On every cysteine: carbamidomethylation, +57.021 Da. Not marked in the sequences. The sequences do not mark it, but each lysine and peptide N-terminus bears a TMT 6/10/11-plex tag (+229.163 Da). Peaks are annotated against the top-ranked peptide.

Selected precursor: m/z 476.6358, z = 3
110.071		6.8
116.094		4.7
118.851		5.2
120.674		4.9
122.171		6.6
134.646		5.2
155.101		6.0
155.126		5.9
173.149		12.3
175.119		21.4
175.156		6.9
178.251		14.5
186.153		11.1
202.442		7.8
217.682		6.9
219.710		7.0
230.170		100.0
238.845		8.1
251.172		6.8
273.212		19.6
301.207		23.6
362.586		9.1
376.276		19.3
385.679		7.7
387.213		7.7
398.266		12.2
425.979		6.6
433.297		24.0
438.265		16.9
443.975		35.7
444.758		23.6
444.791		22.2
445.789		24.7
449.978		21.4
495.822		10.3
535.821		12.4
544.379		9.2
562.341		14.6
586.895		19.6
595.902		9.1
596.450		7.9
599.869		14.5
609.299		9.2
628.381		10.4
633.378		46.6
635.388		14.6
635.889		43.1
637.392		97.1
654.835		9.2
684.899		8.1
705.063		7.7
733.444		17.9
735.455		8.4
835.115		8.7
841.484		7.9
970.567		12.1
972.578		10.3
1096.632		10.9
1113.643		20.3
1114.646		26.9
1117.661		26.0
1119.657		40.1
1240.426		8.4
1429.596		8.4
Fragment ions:
376.276  y1 +K
433.297  y2 +G
562.341  y3 +E
633.378  y4 +A
495.822  y5^2 +K
301.207  b1 +A
438.265  b2 +H
398.266  b3^2 +K
273.212  a1
110.071  immonium H
230.170  cleaved tag
Suggested sequence: AHKAEGK
Match confidence: 99%
Mods: only the fixed ones; Formula: C55[13C]12H113N14[15N]3O16; Mass error: -0.6 ppm; Intensity explained: 27%; Cleavages seen: 6 of 6; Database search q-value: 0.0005; Neutral mass: 1426.886 Da; Order not fixed by the main ion series: none

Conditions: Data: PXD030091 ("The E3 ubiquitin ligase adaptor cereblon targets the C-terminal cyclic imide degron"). Species listed for the study: Homo sapiens and Bos taurus. Experimental condition: strain: HEK293T; material: cells. The proteins had been digested by trypsin. For these measurements the instrument was Orbitrap Fusion Lumos and fragmentation was done by HCD.